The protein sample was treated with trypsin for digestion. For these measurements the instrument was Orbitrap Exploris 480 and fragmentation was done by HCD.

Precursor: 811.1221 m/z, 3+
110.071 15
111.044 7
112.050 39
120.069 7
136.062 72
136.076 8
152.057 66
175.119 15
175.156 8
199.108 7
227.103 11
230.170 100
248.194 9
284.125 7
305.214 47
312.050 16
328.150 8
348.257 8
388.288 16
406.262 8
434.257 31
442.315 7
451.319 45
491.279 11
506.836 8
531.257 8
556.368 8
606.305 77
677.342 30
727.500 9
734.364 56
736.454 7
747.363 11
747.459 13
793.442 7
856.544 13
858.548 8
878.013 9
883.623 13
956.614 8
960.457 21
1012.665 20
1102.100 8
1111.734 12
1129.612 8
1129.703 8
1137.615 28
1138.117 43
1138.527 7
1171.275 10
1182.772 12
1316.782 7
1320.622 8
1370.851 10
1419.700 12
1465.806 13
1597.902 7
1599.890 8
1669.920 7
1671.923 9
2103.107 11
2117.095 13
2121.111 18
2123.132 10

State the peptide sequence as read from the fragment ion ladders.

The precursor m/z of 811.1221 at charge 3+ translates to a neutral mass of 2430.344 Da.

The y-ion series, read from the C-terminus, with a start of 19.018 (water plus a proton):
y1 451.319: +432.301 = K(+304.21)
y2 883.623: +432.304 = K(+304.21)
y3 1012.665: +129.042 = E
y4 1111.734: +99.069 = V
y5 1182.772: +71.038 = A
y7 1370.851: +188.079 = a gap, perhaps G + M, or S + T
From the last y ion to the intact peptide (MH+): 1060.50 = a gap that this step does not resolve

In the b series, reading runs from the N-terminus and begins at a proton (1.007):
b1 434.257: +433.250 = E with the terminal +304.21
b2 491.279: +57.022 = G
b3 606.305: +115.026 = D
b4 677.342: +71.037 = A
b5 734.364: +57.022 = G
b7 960.457: +226.093 = a gap, perhaps E + P
b? 1320.622: +360.165 = a gap that this step does not resolve
b? 1419.700: +99.078 = V
From the last b ion up to MH+ less water: 993.64 = a gap that this step does not resolve

Given the precursor mass, the b ion at 960.457 and the y ion at 1370.851 break bonds that are 101.05 apart: T

Result: (tmtpro)-EGDAG[226.093]T[188.079]AVEK(tmtpro)K(tmtpro), incomplete where a mass is shown.

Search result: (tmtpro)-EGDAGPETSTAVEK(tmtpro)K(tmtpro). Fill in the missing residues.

The gap of 226.093 is PE, calculated 226.095.
The gap of 188.079 is ST, calculated 188.080.
Whole peptide: calculated 2430.342 Da, measured 2430.344.

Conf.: 99%
Ions assigned: 606.31 (b3+), 734.36 (b5+), 305.21 (cleaved tag), 451.32 (y1+), 434.26 (b1+), 677.34 (b4+), 960.46 (b7+), 1012.67 (y3+), 883.62 (y2+), 1111.73 (y4+), 1419.70 (b12+), 1182.77 (y5+), 491.28 (b2+), 1370.85 (y7+), 878.01 (y11++), 406.26 (a1+), 1320.62 (b11+), 328.15 (int(PET)), 506.84 (y3++), 556.37 (y4++), 284.13 (int(GPE)), 736.45 (y8++), 442.32 (y2++)